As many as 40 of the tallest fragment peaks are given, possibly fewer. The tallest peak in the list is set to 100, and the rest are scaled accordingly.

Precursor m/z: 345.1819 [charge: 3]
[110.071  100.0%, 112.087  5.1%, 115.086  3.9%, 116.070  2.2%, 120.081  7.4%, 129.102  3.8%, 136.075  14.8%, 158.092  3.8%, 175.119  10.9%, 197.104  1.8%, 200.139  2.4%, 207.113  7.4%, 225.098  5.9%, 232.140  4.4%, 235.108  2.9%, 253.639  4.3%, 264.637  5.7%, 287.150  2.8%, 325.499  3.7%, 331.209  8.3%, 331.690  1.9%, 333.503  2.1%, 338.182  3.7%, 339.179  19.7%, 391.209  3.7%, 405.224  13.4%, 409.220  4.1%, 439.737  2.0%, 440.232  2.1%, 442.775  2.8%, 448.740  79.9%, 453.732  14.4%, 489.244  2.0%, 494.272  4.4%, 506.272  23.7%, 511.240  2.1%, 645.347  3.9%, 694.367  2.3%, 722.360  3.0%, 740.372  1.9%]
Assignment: HSFRPAYR
Confidence: confident
Modified residues: none | Chemical formula: C47H68N16O11 | Calculated monoisotopic mass: 1032.5253 Da | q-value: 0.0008 | Organism: Homo sapiens | Measured neutral mass: 1032.524 Da
Fragment annotation:
[110.071  100.0% "immonium H", 112.087  5.1% "immonium R-NH3", 115.086  3.9% "none", 116.070  2.2% "none", 120.081  7.4% "immonium F", 129.102  3.8% "none", 136.075  14.8% "immonium Y", 158.092  3.8% "y1-NH3", 175.119  10.9% "y1", 197.104  1.8% "a2", 200.139  2.4% "none", 207.113  7.4% "internal SF-CO", 225.098  5.9% "b2", 232.140  4.4% "none", 235.108  2.9% "internal SF", 253.639  4.3% "y4++", 264.637  5.7% "b4++", 287.150  2.8% "none", 325.499  3.7% "none", 331.209  8.3% "none", 331.690  1.9% "y5++", 333.503  2.1% "none", 338.182  3.7% "y2", 339.179  19.7% "precursor-H2O+++", 391.209  3.7% "y3-H2O", 405.224  13.4% "y6++", 409.220  4.1% "y3", 439.737  2.0% "y7-H2O++", 440.232  2.1% "y7-NH3++", 442.775  2.8% "none", 448.740  79.9% "y7++", 453.732  14.4% "none", 489.244  2.0% "y4-NH3", 494.272  4.4% "none", 506.272  23.7% "y4", 511.240  2.1% "b4-NH3", 645.347  3.9% "y5-NH3", 694.367  2.3% "none", 722.360  3.0% "none", 740.372  1.9% "none"]

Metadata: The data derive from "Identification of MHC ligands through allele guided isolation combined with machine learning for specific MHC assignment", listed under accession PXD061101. The sample under study is from Homo sapiens. These peptides were analyzed without prior protease digestion. The fragmentation method was HCD, and the measurements were made on Q Exactive.